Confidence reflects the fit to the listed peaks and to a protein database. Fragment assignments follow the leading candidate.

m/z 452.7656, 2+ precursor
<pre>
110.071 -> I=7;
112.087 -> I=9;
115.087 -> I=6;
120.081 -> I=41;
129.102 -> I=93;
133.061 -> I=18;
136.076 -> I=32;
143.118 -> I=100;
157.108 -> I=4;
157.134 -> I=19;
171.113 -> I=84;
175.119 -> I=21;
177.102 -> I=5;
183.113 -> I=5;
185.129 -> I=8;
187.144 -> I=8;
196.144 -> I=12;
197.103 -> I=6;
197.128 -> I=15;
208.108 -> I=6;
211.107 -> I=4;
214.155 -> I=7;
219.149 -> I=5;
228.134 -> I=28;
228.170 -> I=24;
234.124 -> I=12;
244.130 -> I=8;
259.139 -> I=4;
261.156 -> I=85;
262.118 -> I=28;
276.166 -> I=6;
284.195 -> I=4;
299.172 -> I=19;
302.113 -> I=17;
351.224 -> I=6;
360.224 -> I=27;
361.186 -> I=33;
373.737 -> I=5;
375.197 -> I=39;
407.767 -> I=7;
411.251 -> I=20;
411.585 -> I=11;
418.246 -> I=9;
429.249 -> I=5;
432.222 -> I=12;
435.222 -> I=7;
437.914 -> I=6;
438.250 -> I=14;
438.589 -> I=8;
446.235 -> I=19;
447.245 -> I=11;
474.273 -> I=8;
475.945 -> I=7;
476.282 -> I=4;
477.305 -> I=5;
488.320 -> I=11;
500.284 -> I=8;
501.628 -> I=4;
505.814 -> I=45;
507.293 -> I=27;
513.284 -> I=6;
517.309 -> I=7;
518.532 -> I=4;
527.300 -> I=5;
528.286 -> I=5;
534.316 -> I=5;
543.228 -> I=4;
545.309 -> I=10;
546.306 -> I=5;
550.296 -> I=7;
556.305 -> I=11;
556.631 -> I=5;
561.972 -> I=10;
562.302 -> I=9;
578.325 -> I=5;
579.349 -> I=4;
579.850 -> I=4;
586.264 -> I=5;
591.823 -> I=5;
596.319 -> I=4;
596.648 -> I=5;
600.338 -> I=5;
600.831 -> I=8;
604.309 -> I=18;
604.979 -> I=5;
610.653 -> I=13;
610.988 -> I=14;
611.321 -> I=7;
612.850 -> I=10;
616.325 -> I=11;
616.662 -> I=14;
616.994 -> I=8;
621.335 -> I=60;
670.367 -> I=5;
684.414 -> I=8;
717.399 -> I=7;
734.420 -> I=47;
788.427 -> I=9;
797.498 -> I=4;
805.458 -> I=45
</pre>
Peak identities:
imm(F)	120.08
y1	133.06
a2	143.12
b2	171.11
y2-NH3	244.13
y2	261.16
b3	284.20
internal AIN	299.17
y3	360.22
internal NFV	361.19
internal INFV	474.27
y4	507.29
b5-H2O	527.30
b5-NH3	528.29
b5	545.31
y5-NH3	604.31
y5	621.34
y6-NH3	717.40
y6	734.42
y7-NH3	788.43
y7	805.46
Possible sequences:
  VAINFVKN (0.99)
PTMs: none; Elemental formula: C42H69N11O11; Calculated mass: 903.5178 Da; Mass error: -1.3 ppm; Observed mass: 903.517 Da; Order not shown by the fragments: none

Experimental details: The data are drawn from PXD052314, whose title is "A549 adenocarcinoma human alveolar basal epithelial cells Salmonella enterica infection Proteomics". Species listed for the study: Escherichia coli and Homo sapiens. Recorded for this sample: strain: A549; material: cells. No protease was used to prepare these peptides. Tandem mass spectra were obtained on Orbitrap Exploris 480 by means of HCD fragmentation.